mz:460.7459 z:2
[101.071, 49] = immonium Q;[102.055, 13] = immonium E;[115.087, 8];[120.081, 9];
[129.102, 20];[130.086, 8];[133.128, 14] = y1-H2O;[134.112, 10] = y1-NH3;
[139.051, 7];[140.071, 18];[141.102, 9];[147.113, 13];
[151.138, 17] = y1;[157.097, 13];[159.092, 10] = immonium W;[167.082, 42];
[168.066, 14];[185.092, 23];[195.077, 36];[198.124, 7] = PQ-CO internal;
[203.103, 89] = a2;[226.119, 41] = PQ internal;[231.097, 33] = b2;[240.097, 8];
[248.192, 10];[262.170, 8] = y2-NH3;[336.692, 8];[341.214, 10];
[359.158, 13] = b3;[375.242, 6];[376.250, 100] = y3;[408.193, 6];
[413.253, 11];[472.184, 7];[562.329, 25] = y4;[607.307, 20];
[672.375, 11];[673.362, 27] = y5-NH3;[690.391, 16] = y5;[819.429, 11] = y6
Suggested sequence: TEQWPQK[Label:2H(4)] (99%)
Intensity explained: 60%
Cleavages seen: 5 of 6
Source protein: Mediator of RNA polymerase II transcription subunit 25 (MED25, Q71SY5)

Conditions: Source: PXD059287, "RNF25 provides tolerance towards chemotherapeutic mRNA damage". This sample is of Homo sapiens origin. Experimental condition: strain: HAP1; material: cells; dose: 5 µM; time: 4 hours; extract: diGly (ubiquitin remnant) peptide enrichment. Peptides were generated by digestion with trypsin. The spectra come from Q Exactive Plus, and fragmentation was by HCD.